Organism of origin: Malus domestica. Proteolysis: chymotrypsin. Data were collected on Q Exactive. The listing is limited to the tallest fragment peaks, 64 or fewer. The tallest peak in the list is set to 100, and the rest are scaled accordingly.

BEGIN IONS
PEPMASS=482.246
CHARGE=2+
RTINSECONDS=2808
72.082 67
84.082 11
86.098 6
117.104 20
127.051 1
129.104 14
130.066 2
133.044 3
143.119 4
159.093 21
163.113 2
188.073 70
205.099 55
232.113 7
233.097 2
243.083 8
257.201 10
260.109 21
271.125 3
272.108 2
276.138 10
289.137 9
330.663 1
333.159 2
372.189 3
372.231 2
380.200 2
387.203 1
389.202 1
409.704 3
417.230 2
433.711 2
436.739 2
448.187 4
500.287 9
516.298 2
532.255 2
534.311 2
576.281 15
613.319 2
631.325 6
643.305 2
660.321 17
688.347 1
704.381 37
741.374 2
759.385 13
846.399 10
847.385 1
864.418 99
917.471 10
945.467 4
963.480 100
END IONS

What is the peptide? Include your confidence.
VC(+57.02)KKN(+0.98)GAW
How sure: 99%

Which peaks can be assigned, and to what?
72.082: Imm-V | 84.082: Imm-K-NH3 | 133.044: Imm-C(cam) | 159.093: Imm-W | 205.099: y1 | 232.113: a2 | 257.201: int KK | 260.109: b2 | 276.138: y2 | 289.137: int C(+57.02)K | 333.159: y3 | 372.189: int KN(+0.98)GA | 372.231: int KKN(+0.98) | 380.200: b7(2+) | 417.230: int C(+57.02)KK | 448.187: y4 | 516.298: b4 | 576.281: y5 | 613.319: b5-H2O | 631.325: b5 | 688.347: b6 | 704.381: y6 | 741.374: b7-H2O | 759.385: b7 | 847.385: y7-NH3 | 864.418: y7 | 963.480: p